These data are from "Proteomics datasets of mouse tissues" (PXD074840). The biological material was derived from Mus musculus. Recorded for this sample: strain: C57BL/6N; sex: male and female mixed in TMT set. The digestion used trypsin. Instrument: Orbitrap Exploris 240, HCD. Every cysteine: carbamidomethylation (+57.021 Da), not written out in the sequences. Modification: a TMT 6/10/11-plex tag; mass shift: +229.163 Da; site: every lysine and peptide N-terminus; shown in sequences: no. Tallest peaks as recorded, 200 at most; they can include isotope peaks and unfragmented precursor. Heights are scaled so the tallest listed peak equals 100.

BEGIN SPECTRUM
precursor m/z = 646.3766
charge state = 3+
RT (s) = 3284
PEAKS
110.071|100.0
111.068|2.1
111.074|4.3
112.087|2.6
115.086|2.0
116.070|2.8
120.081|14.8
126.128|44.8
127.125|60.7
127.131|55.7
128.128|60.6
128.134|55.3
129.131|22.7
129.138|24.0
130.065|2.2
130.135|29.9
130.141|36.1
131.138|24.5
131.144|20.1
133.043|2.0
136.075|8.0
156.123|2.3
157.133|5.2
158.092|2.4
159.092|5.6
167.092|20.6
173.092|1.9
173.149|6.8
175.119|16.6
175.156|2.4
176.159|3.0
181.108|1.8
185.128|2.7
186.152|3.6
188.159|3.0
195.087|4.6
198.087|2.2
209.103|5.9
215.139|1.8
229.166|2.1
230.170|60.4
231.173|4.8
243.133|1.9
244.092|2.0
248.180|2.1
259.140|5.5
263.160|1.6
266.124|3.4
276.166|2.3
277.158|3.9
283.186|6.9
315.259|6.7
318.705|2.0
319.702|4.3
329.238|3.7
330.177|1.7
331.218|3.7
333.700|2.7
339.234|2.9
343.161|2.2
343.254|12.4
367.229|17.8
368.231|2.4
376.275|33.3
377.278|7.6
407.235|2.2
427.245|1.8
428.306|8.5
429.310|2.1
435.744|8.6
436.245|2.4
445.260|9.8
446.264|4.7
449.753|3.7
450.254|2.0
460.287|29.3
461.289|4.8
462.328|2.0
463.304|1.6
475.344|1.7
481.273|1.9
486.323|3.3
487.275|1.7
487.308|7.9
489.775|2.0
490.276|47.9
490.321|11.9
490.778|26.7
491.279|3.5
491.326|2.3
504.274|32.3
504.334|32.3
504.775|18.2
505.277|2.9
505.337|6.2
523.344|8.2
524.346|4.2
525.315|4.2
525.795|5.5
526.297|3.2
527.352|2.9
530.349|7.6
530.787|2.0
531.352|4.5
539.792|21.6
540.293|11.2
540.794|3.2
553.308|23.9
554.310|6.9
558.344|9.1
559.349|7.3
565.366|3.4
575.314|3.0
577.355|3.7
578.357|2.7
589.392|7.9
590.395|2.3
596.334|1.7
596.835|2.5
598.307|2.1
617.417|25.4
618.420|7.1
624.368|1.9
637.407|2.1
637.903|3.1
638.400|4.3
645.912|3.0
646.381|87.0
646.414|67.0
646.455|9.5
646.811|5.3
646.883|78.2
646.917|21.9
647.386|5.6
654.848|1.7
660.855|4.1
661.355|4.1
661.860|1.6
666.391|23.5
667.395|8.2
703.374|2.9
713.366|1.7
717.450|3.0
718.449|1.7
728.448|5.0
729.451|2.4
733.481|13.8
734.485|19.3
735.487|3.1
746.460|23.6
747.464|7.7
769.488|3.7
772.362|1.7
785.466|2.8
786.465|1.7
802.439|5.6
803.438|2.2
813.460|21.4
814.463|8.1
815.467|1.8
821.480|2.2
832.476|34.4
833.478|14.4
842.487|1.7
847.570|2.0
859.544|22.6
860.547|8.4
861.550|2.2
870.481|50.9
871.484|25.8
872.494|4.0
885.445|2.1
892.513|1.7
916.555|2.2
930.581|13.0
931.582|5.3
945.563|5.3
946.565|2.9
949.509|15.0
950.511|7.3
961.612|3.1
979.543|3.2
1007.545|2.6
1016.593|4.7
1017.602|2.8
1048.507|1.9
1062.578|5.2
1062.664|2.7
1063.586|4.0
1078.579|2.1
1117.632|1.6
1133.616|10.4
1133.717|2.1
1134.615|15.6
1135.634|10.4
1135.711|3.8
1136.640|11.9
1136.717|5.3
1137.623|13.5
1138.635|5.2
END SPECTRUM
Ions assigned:
m/z 110.071: immonium H
m/z 111.074: immonium H M+1
m/z 120.081: immonium F
m/z 126.128: reporter ion
m/z 127.125: reporter ion
m/z 127.131: reporter ion
m/z 128.128: reporter ion
m/z 128.134: reporter ion
m/z 129.131: reporter ion
m/z 129.138: reporter ion
m/z 130.135: reporter ion
m/z 130.141: reporter ion
m/z 131.138: reporter ion
m/z 131.144: reporter ion
m/z 157.133: int. AL-CO
m/z 159.092: immonium W
m/z 167.092: int. GH-CO
m/z 181.108: int. HA-CO
m/z 185.128: int. AL
m/z 195.087: int. GH
m/z 209.103: int. HA
m/z 215.139: int. LE-CO
m/z 230.170: whole tag
m/z 231.173: whole tag M+1
m/z 243.133: int. LE
m/z 266.124: int. GHA
m/z 277.158: b2^2
m/z 333.700: b3^2
m/z 339.234: a1
m/z 367.229: b1
m/z 368.231: b1 M+1
m/z 376.275: y1
m/z 377.278: y1 M+1
m/z 407.235: b4^2
m/z 435.744: b5^2
m/z 436.245: b5^2 M+1
m/z 486.323: y2-H2O
m/z 487.308: y2-NH3
m/z 504.274: b6^2
m/z 504.334: y2
m/z 504.775: b6^2 M+1
m/z 505.277: b6^2 M+2
m/z 505.337: y2 M+1
m/z 525.315: a2
m/z 530.787: b7-H2O^2
m/z 539.792: b7^2
m/z 540.293: b7^2 M+1
m/z 540.794: b7^2 M+2
m/z 553.308: b2
m/z 554.310: b2 M+1
m/z 596.334: b8^2
m/z 617.417: y3
m/z 618.420: y3 M+1
m/z 638.400: a3
m/z 660.855: b9^2
m/z 661.355: b9^2 M+1
m/z 661.860: b9^2 M+2
m/z 666.391: b3
m/z 667.395: b3 M+1
m/z 728.448: y4-H2O
m/z 729.451: y4-H2O M+1
m/z 746.460: y4
m/z 747.464: y4 M+1
m/z 785.466: a4
m/z 786.465: a4 M+1
m/z 813.460: b4
m/z 814.463: b4 M+1
m/z 815.467: b4 M+2
m/z 842.487: a5
m/z 859.544: y5
m/z 860.547: y5 M+1
m/z 861.550: y5 M+2
m/z 870.481: b5
m/z 871.484: b5 M+1
m/z 872.494: b5 M+2
m/z 930.581: y6
m/z 931.582: y6 M+1
m/z 979.543: a6
m/z 1007.545: b6
m/z 1078.579: b7
Top hit: HWLFGHALEIQK [firm, 99%]
Chemical formula: C87[13C]8H143N21[15N]2O20
Intensity explained: 57%
Backbone bonds with an ion: 11 of 11
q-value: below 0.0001
From protein: Cytochrome P450 4B1 (Cyp4b1, Q64462)
Position in protein: 52-63
Organism: Mus musculus